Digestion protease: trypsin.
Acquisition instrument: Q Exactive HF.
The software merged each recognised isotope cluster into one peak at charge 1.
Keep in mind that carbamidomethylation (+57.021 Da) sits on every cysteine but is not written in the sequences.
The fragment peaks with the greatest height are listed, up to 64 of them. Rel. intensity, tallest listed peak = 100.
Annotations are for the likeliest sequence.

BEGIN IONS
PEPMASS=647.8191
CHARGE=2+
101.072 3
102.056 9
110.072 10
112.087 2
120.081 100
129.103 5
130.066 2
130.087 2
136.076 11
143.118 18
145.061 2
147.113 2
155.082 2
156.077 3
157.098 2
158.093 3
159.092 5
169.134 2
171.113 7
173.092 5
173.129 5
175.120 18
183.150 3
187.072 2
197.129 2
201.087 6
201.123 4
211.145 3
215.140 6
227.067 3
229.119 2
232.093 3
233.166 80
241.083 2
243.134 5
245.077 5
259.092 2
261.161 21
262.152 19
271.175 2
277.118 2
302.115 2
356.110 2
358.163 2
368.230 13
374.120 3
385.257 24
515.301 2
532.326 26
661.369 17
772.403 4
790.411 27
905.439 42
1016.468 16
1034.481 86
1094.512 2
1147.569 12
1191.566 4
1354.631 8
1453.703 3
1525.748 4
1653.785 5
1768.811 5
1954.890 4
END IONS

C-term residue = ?
R, arginine.

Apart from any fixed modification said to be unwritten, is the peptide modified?
None to report.

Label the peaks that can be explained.
175.120	y1 +R
385.257	y3 +PL
532.326	y4 +F
661.369	y5 +E
790.411	y6 +E
905.439	y7 +D
1034.481	y8 +E
1147.569	y9 +L
261.161	b2 +FL
158.093	y1-NH3
271.175	y2-NH3
368.230	y3-NH3
515.301	y4-NH3
772.403	y6-H2O
1016.468	y8-H2O
233.166	a2
183.150	int. PL-CO
211.145	int. PL
215.140	int. LE-CO
227.067	int. ED-H2O
241.083	int. EE-H2O
243.134	int. LE
245.077	int. ED
259.092	int. EE
277.118	int. EF
356.110	int. EDE-H2O
358.163	int. LED
374.120	int. EDE
102.056	imm(E)
112.087	imm(R-NH3)
120.081	imm(F)

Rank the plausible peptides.
FLEDEEFPLR (prob. 99%)

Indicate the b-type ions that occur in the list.
b2.

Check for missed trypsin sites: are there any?
Missed cleavages: none.

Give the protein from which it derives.
Linear gramicidin synthase subunit B (lgrB1, A0ABY3YSQ8), residues 442 to 451.